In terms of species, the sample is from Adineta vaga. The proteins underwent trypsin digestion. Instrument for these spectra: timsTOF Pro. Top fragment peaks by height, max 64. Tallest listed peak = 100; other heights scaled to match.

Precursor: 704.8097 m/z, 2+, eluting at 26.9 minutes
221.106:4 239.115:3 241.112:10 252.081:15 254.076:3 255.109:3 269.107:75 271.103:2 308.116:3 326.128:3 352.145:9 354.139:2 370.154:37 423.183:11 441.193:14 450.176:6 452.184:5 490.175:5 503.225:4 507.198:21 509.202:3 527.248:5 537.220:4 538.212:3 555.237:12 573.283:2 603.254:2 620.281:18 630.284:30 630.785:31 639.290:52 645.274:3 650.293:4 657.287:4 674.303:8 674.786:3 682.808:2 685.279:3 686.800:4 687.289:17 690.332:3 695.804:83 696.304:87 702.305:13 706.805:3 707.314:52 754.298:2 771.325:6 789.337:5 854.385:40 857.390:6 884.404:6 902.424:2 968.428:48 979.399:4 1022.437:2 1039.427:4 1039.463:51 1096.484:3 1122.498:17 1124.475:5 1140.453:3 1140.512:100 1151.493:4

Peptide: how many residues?
A total of 12 residues.

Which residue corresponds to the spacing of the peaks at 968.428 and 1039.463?
Measured gap 71.035 versus residue mass 71.037: a match to alanine (A).

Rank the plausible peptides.
MHTANFSIGC[+57.0215]DR 0.99

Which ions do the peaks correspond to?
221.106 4 HT-H2O internal
239.115 3 HT internal
241.112 10 a2
252.081 15 ?
254.076 3 ?
255.109 3 ?
269.107 75 b2
271.103 2 ?
308.116 3 ?
326.128 3 ?
352.145 9 b3-H2O
354.139 2 ?
370.154 37 b3
423.183 11 b4-H2O
441.193 14 b4
450.176 6 y3
452.184 5 ?
490.175 5 y4-NH3
503.225 4 ?
507.198 21 y4
509.202 3 ?
527.248 5 ?
537.220 4 b5-H2O
538.212 3 b5-NH3
555.237 12 b5
573.283 2 ?
603.254 2 y5-NH3
620.281 18 y5
630.284 30 y11-H2O^2
630.785 31 y11-H2O^2+i
639.290 52 y11^2
645.274 3 ?
650.293 4 ?
657.287 4 ?
674.303 8 ?
674.786 3 ?
682.808 2 ?
685.279 3 b6-NH3
686.800 4 ?
687.289 17 ?
690.332 3 ?
695.804 83 precursor-H2O^2
696.304 87 precursor-NH3^2
702.305 13 b6
706.805 3 ?
707.314 52 y6
754.298 2 ?
771.325 6 b7-H2O
789.337 5 b7
854.385 40 y7
857.390 6 ?
884.404 6 b8-H2O
902.424 2 b8
968.428 48 y8
979.399 4 ?
1022.437 2 y9-NH3
1039.427 4 ?
1039.463 51 y9
1096.484 3 ?
1122.498 17 y10-H2O
1124.475 5 ?
1140.453 3 ?
1140.512 100 y10
1151.493 4 ?